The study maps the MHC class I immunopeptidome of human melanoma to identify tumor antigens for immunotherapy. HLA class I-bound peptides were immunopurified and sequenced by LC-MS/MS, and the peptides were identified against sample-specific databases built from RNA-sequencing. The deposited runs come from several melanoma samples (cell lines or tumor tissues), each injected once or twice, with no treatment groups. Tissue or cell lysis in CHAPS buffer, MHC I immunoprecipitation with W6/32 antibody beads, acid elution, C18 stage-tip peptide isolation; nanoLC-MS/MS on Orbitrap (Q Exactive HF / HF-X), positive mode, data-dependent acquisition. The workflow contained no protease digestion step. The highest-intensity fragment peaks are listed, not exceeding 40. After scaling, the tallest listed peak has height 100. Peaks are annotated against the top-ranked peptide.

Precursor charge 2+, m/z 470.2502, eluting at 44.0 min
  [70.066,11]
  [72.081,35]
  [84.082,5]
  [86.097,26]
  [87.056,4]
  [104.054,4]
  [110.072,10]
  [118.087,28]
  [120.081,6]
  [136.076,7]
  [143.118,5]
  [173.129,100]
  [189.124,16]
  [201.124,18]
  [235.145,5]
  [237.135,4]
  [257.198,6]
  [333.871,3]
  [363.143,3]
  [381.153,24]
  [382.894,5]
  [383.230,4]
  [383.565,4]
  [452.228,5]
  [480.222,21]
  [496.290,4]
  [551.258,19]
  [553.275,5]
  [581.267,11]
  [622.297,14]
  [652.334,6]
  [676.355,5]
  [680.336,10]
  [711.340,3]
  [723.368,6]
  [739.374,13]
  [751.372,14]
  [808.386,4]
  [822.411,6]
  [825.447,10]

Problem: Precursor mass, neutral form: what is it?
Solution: The calculation (m/z − 1.00728) × 2 returns 938.486 Da.

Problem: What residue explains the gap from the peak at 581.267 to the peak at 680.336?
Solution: Gap: 99.069 | Match: valine (V) | Residue mass: 99.068

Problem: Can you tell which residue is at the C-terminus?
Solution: V, that is, valine.

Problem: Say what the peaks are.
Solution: 118.087 y1 +V | 189.124 y2 +A | 496.290 y5 +HVA | 739.374 y7 +DQ | 201.124 b2 +SL | 581.267 b5 +DQH | 680.336 b6 +V | 751.372 b7 +A | 822.411 b8 +A | 173.129 a2 | 553.275 a5 | 237.135 int. HV | 381.153 int. DQH | 480.222 int. DQHV | 72.081 immonium V | 86.097 immonium L/I | 110.072 immonium H

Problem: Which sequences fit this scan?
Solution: SLDQHVAAV - 0.99

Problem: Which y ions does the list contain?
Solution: y1, y2, y5 and y7.

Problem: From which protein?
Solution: Cullin-9 (CUL9, Q8IWT3), residues 676 to 684.